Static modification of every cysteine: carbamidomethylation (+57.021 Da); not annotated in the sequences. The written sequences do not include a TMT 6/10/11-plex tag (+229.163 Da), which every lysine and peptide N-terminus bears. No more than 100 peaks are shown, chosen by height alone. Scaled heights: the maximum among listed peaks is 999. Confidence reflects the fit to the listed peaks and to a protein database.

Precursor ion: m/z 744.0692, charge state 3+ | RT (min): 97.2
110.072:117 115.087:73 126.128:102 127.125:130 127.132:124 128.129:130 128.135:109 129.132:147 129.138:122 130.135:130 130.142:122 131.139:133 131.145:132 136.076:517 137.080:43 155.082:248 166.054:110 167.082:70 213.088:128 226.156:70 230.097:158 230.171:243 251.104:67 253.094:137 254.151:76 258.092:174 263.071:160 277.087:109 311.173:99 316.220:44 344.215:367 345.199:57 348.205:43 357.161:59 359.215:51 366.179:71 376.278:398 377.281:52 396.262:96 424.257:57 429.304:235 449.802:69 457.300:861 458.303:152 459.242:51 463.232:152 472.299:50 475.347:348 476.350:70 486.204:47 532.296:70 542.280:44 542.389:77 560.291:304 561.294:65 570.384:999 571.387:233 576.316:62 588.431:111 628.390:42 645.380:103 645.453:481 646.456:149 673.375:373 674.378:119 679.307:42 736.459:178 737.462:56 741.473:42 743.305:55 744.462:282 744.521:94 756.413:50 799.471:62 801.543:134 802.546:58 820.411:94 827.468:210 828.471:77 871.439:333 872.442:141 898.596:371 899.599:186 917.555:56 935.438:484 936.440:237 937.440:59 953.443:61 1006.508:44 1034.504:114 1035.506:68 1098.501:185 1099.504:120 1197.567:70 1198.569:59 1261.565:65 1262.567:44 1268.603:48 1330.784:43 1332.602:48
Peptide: DNTIM[Oxidation]DYYAPGVGLVK - 0.99
Modified residues: oxidation on M5
Formula: C95[13C]8H162N20[15N]2O30S
Intensity explained: 56%
Source protein: GerMN domain-containing protein (Dhaf_0896, B8FY72)
Residues: 179-194
Taxon: Desulfitobacterium hafniense
Observed mass: 2229.186 Da
Order not shown by the fragments: G11-V12
Fragment annotation: y1 at 376.278 | y2 at 475.347 | y3 at 588.431 | y4 at 645.453 | y6 at 801.543 | y7 at 898.596 | y7²⁺ at 449.802 | b1 at 345.199 | b2 at 459.242 | b3 at 560.291 | b4 at 673.375 | b5 at 820.411 | b6 at 935.438 | b7 at 1098.501 | b8 at 1261.565 | b9 at 1332.602 | b3-H2O at 542.280 | b5-CH4SO at 756.413 | b6-CH4SO at 871.439 | b7-CH4SO at 1034.504 | b8-CH4SO at 1197.567 | b9-CH4SO at 1268.603 | a3 at 532.296 | a4 at 645.380 | internal-PGV at 254.151 | internal-PGVG at 311.173 | internal-PGVGL at 424.257 | imm Y at 136.076 | intact tag at 230.171 | reporter at 126.128 | reporter at 127.125 | reporter at 127.132 | reporter at 128.129 | reporter at 128.135 | reporter at 129.132 | reporter at 129.138 | reporter at 130.135 | reporter at 130.142 | reporter at 131.139 | reporter at 131.145 | imm Y+i at 137.080 | y1+i at 377.281 | y2+i at 476.350 | b3+i at 561.294 | y4+i at 646.456 | b4+i at 674.378 | y6+i at 802.546 | b6-CH4SO+i at 872.442 | y7+i at 899.599 | b6+i at 936.440 | b6+2i at 937.440 | b7-CH4SO+i at 1035.506 | b7+i at 1099.504 | b8-CH4SO+i at 1198.569 | b8+i at 1262.567

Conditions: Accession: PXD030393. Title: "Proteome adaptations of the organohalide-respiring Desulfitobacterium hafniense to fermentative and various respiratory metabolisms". Origin (species): Desulfitobacterium hafniense DCB-2. Recorded for this sample: strain: DCB-2; material: cells; extract: OFF-Gel peptide fraction; fraction: 01. The peptides come from proteins digested with trypsin. The spectra come from Orbitrap Fusion Lumos, and fragmentation was by HCD.